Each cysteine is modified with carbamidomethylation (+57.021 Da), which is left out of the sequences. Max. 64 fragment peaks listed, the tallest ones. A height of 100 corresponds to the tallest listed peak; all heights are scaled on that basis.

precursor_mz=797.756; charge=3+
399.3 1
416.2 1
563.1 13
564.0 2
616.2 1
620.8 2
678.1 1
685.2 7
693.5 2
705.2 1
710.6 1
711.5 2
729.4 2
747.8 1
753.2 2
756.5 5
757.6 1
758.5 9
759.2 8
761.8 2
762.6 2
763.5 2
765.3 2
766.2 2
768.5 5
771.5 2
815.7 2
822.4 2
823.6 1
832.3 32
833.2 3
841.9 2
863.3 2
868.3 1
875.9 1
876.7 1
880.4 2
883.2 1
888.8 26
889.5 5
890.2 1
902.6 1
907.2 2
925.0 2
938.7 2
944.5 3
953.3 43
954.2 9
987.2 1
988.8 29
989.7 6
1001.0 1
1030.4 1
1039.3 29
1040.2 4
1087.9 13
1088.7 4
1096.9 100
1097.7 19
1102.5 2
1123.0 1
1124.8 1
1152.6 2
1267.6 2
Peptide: AQDTAELFFEDVRLPASALLGK
Probability correct: 0.99
Close rivals: none
Mods: none
Elemental formula: C108H171N27O34
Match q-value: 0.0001
Matched peaks:
399.3 1 ?
416.2 1 ?
563.1 13 y11²⁺
564.0 2 ?
616.2 1 ?
620.8 2 ?
678.1 1 ?
685.2 7 y13²⁺
693.5 2 ?
705.2 1 ?
710.6 1 ?
711.5 2 ?
729.4 2 ?
747.8 1 ?
753.2 2 ?
756.5 5 y8
757.6 1 y8 isotope
758.5 9 y14²⁺
759.2 8 ?
761.8 2 b13²⁺
762.6 2 ?
763.5 2 ?
765.3 2 ?
766.2 2 ?
768.5 5 ?
771.5 2 ?
815.7 2 ?
822.4 2 ?
823.6 1 ?
832.3 32 y15²⁺
833.2 3 ?
841.9 2 ?
863.3 2 ?
868.3 1 ?
875.9 1 ?
876.7 1 ?
880.4 2 ?
883.2 1 ?
888.8 26 y16²⁺
889.5 5 ?
890.2 1 ?
902.6 1 ?
907.2 2 ?
925.0 2 ?
938.7 2 ?
944.5 3 ?
953.3 43 y17²⁺
954.2 9 ?
987.2 1 ?
988.8 29 y18²⁺
989.7 6 ?
1001.0 1 ?
1030.4 1 ?
1039.3 29 y19²⁺
1040.2 4 ?
1087.9 13 y20-H2O²⁺ or y20-NH3²⁺
1088.7 4 ?
1096.9 100 y20²⁺
1097.7 19 ?
1102.5 2 ?
1123.0 1 ?
1124.8 1 ?
1152.6 2 b10
1267.6 2 ?

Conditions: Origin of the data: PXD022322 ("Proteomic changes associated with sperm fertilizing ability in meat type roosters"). In terms of species, the sample is from Gallus gallus. Experimental condition: material: spermatozoa. The enzyme used for digestion was trypsin. The spectra were recorded on LTQ Orbitrap Velos. Fragment tolerance: 0.5 m/z.